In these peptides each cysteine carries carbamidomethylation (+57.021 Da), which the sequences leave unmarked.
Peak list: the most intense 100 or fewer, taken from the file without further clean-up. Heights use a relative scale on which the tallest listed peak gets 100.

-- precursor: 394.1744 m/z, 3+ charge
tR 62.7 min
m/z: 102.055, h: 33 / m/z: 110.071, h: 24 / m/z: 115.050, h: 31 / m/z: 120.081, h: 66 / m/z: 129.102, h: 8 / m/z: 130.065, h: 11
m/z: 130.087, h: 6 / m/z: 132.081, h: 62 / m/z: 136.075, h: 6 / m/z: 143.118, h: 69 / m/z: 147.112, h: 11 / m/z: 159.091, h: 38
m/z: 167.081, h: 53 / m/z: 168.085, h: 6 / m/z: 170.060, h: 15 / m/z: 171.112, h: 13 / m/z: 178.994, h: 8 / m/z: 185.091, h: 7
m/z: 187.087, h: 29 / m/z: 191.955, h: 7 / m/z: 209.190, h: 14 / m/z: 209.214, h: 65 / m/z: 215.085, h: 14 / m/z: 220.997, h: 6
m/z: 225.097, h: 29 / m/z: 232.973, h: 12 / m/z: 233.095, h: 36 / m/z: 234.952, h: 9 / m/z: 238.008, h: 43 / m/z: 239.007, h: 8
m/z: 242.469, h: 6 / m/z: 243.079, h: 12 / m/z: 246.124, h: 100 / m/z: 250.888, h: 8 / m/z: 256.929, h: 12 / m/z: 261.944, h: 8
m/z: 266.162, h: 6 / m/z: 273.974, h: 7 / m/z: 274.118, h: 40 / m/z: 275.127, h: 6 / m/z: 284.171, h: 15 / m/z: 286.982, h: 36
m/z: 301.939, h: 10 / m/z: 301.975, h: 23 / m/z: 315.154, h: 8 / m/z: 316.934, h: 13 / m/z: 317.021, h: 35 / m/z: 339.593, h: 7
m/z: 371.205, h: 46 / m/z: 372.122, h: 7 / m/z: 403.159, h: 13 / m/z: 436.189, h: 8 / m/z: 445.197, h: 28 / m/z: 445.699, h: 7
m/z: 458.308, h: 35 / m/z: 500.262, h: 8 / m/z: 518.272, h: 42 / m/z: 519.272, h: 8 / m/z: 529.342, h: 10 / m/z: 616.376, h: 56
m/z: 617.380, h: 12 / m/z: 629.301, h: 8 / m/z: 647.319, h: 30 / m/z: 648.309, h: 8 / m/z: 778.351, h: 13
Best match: SWEMEFSHK
Probability: 0.99
PTMs: none
Elemental formula: C53H73N13O16S
Monoisotopic mass: 1179.5019 Da
Backbone bonds with an ion: 7 of 8
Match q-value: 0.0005
Neutral mass: 1179.501 Da
Residues the ladder does not order: S1-W2
Assigned peaks: 147.112: y1 | 284.171: y2 | 371.205: y3 | 518.272: y4 | 647.319: y5 | 778.351: y6 | 274.118: b2 | 403.159: b3 | 129.102: y1-H2O | 130.087: y1-NH3 | 266.162: y2-H2O | 500.262: y4-H2O | 629.301: y5-H2O | 315.154: y5-H2O++ | 445.197: y7-H2O++ | 246.124: a2 | 102.055: immonium E | 110.071: immonium H | 120.081: immonium F | 159.091: immonium W | 445.699: y7-H2O++ 13C | 519.272: y4 13C

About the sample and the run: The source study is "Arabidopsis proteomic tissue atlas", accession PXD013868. Material from Arabidopsis thaliana was analysed. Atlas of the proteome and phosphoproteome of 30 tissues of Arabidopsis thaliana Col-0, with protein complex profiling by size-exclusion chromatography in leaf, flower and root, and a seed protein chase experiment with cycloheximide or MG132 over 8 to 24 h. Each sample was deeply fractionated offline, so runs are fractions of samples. Sample details: strain: Columbia-0; genotype: wild type. The digesting enzyme was trypsin. The instrument in this experiment was Q Exactive HF; ions were fragmented by HCD.